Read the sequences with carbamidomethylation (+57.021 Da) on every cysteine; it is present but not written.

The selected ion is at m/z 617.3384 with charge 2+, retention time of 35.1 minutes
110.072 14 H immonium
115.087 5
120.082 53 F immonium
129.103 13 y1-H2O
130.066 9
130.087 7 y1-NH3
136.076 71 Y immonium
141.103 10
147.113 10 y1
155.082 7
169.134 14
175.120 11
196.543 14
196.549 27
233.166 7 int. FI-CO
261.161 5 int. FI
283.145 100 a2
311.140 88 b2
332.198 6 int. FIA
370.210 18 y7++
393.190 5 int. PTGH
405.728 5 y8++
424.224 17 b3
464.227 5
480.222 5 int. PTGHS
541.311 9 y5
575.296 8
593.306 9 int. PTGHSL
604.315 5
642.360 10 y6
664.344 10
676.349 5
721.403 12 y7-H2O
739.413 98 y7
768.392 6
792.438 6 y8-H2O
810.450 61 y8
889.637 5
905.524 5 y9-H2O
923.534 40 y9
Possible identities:
* YFIAPTGHSLK: almost certain
Elemental formula: C59H88N14O15
Precursor mass error: +5.6 ppm
Share of listed intensity explained: 83%
Cleavages seen: 6 of 10

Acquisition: The sample derives from Homo sapiens. Sample details: strain: HEK293; material: cells; fraction: 13. Precursor fragmentation: HCD.